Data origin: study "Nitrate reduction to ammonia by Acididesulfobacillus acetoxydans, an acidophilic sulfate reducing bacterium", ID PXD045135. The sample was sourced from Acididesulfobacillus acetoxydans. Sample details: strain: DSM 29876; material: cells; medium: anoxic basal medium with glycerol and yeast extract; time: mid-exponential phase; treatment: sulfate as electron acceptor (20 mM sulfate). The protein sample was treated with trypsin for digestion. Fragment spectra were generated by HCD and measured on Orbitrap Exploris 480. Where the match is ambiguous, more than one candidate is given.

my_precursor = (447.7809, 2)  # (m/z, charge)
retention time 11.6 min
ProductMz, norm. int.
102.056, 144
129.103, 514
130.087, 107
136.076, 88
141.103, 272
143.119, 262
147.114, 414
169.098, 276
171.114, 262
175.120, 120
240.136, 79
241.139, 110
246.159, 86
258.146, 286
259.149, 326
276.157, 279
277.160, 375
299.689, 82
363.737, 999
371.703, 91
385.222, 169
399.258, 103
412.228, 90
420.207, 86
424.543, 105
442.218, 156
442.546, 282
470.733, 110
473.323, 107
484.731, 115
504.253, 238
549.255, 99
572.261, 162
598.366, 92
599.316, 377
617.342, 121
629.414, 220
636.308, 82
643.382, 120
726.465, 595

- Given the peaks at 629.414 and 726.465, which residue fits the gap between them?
  A difference of 97.051 is observed; it matches proline (P), residue mass 97.053.

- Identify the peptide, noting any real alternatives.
  PAPGVVARK
Probability: 99%
Alternative assignments: none

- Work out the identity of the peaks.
  363.737 -> y7++, 726.465 -> y7+, 129.103 -> y1-H2O+, 147.114 -> y1+, 169.098 -> b2+, 141.103 -> a2+, 629.414 -> y6+, 130.087 -> y1-NH3+, 473.323 -> y4+, 399.258 -> y8++

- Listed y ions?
  y1, y4, y6, y7 and y8.